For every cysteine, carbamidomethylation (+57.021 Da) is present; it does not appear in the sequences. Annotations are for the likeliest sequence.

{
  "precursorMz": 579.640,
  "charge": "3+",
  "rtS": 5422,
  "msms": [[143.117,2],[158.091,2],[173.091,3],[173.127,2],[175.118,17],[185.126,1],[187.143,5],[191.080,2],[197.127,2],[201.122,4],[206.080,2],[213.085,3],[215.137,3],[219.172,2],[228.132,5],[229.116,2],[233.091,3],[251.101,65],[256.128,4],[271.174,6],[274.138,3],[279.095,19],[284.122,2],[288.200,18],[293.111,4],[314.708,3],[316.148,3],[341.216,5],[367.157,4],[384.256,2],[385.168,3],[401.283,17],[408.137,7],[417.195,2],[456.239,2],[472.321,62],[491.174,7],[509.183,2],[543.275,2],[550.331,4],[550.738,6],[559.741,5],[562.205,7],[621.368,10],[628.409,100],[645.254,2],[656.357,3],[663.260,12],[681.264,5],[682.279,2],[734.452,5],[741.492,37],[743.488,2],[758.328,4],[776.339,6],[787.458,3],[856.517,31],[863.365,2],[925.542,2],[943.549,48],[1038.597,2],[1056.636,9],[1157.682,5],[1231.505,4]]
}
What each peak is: y1 +R = 175.118, y2 +I = 288.200, y3 +L = 401.283, y4 +A = 472.321, y5 +K(fo) = 628.409, y5(2+) = 314.708, y6 +I = 741.492, y7 +D = 856.517, y8 +S = 943.549, y9 +L = 1056.636, y10 +T = 1157.682, b2 +DY = 279.095, b3 +E = 408.137, b4 +T = 509.183, b6 +AT = 681.264, y1-NH3 = 158.091, y2-NH3 = 271.174, y3-NH3 = 384.256, y8-H2O = 925.542, b4-H2O = 491.174, b5-H2O = 562.205, b6-H2O = 663.260, b7-H2O = 776.339, b8-H2O = 863.365, a2 = 251.101, int. TA = 173.091, int. LS-CO = 173.127, int. AL = 185.126, int. TL-CO = 187.143, int. TL-H2O = 197.127, int. LS = 201.122, int. TL = 215.137, int. K(fo)A = 228.132, int. DI = 229.116, int. TAT-H2O = 256.128, int. TAT = 274.138, int. YE = 293.111, int. LSD = 316.148, int. IK(fo)A = 341.216, int. TLSD = 417.195, int. DIK(fo)A = 456.239
Ranked matches:
1. DYETATLSDIK(fo)ALIR	90%
Formula: C76H125N19O27
Backbone bonds with an ion: 13 of 14
Protein: Alpha-actinin-4 (ACTN4, O43707)
Location: 440-454
Taxon: Homo sapiens
Observed mass: 1735.898 Da

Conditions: The biological material was derived from Homo sapiens. Sample conditions: material: kidney allograft glomeruli (laser-microdissected, FFPE). Cleaved with trypsin. Instrument of acquisition: Q Exactive.